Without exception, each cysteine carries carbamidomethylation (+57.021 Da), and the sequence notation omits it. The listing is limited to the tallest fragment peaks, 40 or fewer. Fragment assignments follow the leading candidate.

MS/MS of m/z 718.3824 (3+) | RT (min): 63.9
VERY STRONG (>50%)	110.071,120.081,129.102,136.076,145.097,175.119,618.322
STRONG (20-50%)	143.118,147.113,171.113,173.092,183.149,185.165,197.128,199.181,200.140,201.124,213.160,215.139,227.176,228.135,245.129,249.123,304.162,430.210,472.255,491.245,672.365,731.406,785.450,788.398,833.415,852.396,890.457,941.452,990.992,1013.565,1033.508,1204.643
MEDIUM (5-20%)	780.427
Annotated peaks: 147.113 (y1 +K), 672.365 (y6), 785.450 (y7 +L), 1013.565 (y9 +DL), 780.427 (b7), 129.102 (y1-18), 183.149 (a2), 110.071 (immonium H)
Suggested sequence: LPIDVNQM(+15.99)NVDLLTISSHK
Est. probability: 90%
Not ruled out: none
Calculated monoisotopic mass: 2152.1198 Da | Intensity explained: 20% | Bond coverage: 5 of 18 | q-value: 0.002 | Observed mass: 2152.125 Da | Stretches of unproven order: L1-Q7, M8-V10, D11-L12, T14-H18

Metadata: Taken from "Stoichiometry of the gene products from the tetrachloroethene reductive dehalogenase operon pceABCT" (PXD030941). The sample was prepared from Dehalobacter restrictus. Proteins were subjected to digestion with trypsin. Instrument and fragmentation method: Orbitrap Exploris 480, HCD.